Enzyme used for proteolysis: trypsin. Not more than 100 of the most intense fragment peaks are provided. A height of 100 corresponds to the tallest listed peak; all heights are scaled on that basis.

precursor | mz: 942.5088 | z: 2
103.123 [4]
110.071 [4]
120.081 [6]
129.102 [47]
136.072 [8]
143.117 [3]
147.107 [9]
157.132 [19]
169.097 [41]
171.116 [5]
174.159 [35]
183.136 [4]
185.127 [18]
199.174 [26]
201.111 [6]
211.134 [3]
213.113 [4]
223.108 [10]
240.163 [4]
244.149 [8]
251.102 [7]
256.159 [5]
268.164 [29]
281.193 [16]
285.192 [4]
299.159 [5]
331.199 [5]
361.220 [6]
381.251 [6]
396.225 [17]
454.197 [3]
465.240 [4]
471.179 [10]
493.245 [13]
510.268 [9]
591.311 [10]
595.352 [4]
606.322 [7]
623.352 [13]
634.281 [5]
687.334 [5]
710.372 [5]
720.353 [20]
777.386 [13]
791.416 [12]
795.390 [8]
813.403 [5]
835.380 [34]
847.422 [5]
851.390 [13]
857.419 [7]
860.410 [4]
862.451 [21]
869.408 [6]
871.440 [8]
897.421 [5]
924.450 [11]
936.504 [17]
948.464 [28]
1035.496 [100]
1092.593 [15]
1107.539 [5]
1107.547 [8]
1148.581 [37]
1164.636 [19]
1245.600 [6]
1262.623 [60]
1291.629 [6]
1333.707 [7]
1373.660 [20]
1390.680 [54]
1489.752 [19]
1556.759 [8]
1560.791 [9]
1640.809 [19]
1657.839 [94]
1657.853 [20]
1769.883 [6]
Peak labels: 169.097: int PA, 268.164: int PAV, 361.220: y(3), 381.251: int IPAV, 396.225: int PAVQ, 510.268: int PAVQN, 591.311: y(5), 623.352: int PAVQNL, 687.334: y(12)-NH3²⁺, 720.353: y(6), 835.380: y(7), 948.464: y(8), 1035.496: y(9), 1148.581: y(10), 1245.600: y(11)-NH3, 1262.623: y(11), 1373.660: y(12)-NH3, 1390.680: y(12), 1489.752: y(13), 1560.791: y(14), 1640.809: y(15)-NH3, 1657.839: y(15)
Proposed peptide: IIPAVQNLSIDETESVR
Certainty: 0.99
Modifications: none; Molecular formula: C81H138N22O29; Monoisotopic mass: 1883.0000 Da; Precursor mass error: +1.6 ppm; Matched intensity: 54%; Backbone bonds with an ion: 12 of 16; Measured neutral mass: 1883.003 Da